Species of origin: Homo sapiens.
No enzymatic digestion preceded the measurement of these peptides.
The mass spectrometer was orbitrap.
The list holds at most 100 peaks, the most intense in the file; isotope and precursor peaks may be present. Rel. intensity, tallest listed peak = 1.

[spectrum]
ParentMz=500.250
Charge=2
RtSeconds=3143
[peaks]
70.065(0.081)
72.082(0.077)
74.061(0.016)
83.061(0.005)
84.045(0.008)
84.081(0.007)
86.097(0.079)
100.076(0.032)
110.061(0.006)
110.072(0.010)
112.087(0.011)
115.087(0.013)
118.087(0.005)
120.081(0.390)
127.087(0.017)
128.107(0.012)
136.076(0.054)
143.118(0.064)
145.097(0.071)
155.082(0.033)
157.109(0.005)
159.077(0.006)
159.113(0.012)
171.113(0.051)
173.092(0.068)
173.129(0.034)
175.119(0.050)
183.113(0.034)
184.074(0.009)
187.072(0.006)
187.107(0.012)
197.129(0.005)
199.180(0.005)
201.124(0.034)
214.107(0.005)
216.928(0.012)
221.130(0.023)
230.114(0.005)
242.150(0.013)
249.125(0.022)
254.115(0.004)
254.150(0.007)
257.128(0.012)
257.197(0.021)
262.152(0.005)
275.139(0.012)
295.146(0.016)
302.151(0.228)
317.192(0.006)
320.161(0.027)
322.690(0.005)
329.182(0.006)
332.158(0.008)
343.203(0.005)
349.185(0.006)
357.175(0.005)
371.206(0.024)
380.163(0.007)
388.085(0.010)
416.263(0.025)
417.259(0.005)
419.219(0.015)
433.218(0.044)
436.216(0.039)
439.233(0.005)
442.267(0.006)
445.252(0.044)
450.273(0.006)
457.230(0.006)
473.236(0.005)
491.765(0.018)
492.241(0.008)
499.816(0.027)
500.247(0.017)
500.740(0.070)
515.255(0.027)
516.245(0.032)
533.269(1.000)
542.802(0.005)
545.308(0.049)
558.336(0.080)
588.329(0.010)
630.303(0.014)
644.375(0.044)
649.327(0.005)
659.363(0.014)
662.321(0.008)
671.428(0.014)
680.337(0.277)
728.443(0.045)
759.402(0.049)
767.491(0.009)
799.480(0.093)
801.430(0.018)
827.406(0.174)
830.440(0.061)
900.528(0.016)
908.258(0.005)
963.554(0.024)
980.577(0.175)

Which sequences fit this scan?
  ATFFPSSSR [confident, 99%]

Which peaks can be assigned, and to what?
{"175.119": "y(1)+", "262.152": "y(2)+", "349.185": "y(3)+", "436.216": "y(4)+", "533.269": "y(5)+", "680.337": "y(6)+", "827.406": "y(7)+", "173.092": "b(2)+", "320.161": "b(3)+", "157.109": "y(1)-H2O+", "332.158": "y(3)-NH3+", "515.255": "y(5)-H2O+", "516.245": "y(5)-NH3+", "662.321": "y(6)-H2O+", "155.082": "b(2)-H2O+", "302.151": "b(3)-H2O+", "145.097": "a(2)+", "500.247": "precursor++", "221.130": "internal TF-CO", "249.125": "internal TF", "295.146": "internal FF", "70.065": "immonium P", "74.061": "immonium T", "112.087": "immonium R-NH3", "120.081": "immonium F"}

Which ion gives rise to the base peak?
What appears at m/z 533.269 is y(5)+, namely the last 5 residues (PSSSR), charge 1+.

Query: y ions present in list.
y1, y2, y3, y4, y5, y6 and y7.